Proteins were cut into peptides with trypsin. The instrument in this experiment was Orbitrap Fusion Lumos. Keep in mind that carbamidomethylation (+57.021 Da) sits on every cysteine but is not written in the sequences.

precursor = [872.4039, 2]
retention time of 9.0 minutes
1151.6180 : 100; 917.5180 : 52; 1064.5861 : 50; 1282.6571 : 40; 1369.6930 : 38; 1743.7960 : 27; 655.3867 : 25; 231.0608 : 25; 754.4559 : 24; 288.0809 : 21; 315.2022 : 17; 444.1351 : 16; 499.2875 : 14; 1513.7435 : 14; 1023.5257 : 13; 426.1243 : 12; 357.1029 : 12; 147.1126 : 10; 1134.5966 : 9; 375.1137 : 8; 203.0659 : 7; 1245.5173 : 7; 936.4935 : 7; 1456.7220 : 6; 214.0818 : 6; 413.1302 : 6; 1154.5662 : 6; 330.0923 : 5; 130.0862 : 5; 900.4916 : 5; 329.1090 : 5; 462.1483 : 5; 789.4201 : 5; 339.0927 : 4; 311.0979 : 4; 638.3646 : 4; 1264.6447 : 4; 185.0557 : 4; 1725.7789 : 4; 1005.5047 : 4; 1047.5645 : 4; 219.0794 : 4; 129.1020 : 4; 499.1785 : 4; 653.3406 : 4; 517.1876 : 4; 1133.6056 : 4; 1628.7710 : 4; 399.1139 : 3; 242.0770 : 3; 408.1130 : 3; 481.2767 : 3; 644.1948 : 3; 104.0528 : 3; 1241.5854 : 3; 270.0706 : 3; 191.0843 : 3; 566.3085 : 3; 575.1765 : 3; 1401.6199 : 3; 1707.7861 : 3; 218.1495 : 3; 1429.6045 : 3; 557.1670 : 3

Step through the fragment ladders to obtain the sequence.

From precursor m/z 872.4039 and charge 2+, the neutral mass comes to 1742.793 Da.

Reading the y ions from the C-terminus, with water plus a proton (19.018) as the start:
y1 147.1126: +128.0948 = K
y2 218.1495: +71.0369 = A
y3 315.2022: +97.0527 = P
y5 499.2875: +184.0853 = possibly P + S
y6 655.3867: +156.0992 = R
y7 754.4559: +99.0692 = V
y8 917.5180: +163.0621 = Y
y9 1064.5861: +147.0681 = F
y10 1151.6180: +87.0319 = S
y11 1282.6571: +131.0391 = M
y12 1369.6930: +87.0359 = S
y13 1456.7220: +87.0290 = S
y14 1513.7435: +57.0215 = G
y15 1628.7710: +115.0275 = D
Last y -> MH+ (whole peptide): 115.03 = D

Series: b; read from: N-terminus; start: a proton (1.007):
b2 231.0608: +230.0535 = a mass that would fit D + D
b3 288.0809: +57.0201 = G
b4 375.1137: +87.0328 = S
b5 462.1483: +87.0346 = S
b ion 1245.5173: +783.3690 = unidentified residues
b ion 1429.6045: +184.0872 = possibly P + S
Interval from the last b ion to the full peptide (MH+ less H2O): 296.19 = unidentified residues

Reading, N- to C-terminus: DDGSSMSFYVR<gap 184.0872>PAK (unresolved stretches are given as masses).

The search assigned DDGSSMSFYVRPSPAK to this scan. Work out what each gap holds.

184.0872: PS, 184.085 by calculation
Peptide mass: 1742.793 Da (calculated).

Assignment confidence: high
Matched peaks: y1 +K 147.1126; y2 +A 218.1495; y3 +P 315.2022; y5 +PS 499.2875; y6 +R 655.3867; y7 +V 754.4559; y8 +Y 917.5180; y9 +F 1064.5861; y10 +S 1151.6180; y11 +M 1282.6571; y12 +S 1369.6930; y13 +S 1456.7220; y14 +G 1513.7435; y15 +D 1628.7710; b2 +DD 231.0608; b3 +G 288.0809; b4 +S 375.1137; b5 +S 462.1483; b11 1245.5173; b13 +PS 1429.6045; y1-H2O 129.1020; y1-NH3 130.0862; y5-H2O 481.2767; y6-NH3 638.3646; y8-NH3 900.4916; y9-NH3 1047.5645; y10-H2O 1133.6056; y10-NH3 1134.5966; y11-H2O 1264.6447; b3-H2O 270.0706; b4-H2O 357.1029; b5-H2O 444.1351; b6-H2O 575.1765; a2 203.0659; prec 1743.7960; internal SM-CO 191.0843; internal SM 219.0794; internal FYVR 566.3085; immonium M 104.0528